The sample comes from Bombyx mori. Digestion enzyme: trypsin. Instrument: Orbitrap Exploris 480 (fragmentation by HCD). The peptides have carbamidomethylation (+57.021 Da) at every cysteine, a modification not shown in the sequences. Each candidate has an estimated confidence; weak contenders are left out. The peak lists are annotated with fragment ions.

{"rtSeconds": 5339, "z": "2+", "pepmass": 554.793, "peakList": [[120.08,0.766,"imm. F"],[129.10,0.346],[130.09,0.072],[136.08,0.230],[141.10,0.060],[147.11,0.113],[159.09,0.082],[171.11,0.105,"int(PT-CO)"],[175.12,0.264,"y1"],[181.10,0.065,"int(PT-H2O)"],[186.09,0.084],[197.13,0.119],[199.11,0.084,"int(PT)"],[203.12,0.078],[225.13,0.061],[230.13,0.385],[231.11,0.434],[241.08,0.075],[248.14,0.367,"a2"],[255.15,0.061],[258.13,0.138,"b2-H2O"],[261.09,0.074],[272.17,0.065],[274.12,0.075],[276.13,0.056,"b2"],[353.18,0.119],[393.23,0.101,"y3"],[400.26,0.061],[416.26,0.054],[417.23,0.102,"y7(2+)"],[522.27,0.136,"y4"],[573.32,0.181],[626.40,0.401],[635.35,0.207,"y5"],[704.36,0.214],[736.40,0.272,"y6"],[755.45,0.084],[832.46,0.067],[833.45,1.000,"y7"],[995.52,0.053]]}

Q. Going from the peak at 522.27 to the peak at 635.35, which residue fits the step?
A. The distance between the peaks is 113.08, which fits the residue mass of leucine or isoleucine (L/I), 113.08.

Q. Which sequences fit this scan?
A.
#1 QFPTLEFAR [0.99]

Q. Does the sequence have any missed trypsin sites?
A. None were missed.